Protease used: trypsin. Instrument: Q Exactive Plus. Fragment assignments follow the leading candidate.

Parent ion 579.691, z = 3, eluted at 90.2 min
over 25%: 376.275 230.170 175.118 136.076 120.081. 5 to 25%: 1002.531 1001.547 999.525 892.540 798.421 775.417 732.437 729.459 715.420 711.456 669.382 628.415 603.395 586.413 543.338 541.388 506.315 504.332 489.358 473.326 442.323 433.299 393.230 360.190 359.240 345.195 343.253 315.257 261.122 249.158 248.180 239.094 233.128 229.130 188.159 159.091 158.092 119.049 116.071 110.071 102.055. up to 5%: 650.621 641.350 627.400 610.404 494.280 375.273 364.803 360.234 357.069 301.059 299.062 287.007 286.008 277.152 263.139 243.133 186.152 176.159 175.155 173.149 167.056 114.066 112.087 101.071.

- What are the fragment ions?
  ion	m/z
y1 +K(tmt)	376.275
y2 +L	489.358
y3 +N	603.395
y4 +E	732.437
b1 +(tmt)-I	343.253
b2 +V	442.323
b3 +V	541.388
b4 +S	628.415
b5 +T	729.459
b6 +Y	892.540
y1-NH3	359.240
y4-NH3	715.420
b4-H2O	610.404
b5-H2O	711.456
a1	315.257
Imm-E	102.055
Imm-Y	136.076
cleaved tag	230.170

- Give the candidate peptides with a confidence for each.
  (tmt)-IVVSTYLENLK(tmt), probability 0.99

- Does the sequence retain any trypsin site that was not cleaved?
  No missed cleavages.

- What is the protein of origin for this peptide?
  Apolipoprotein B (APOB, E1BNR0), residues 2466 to 2476.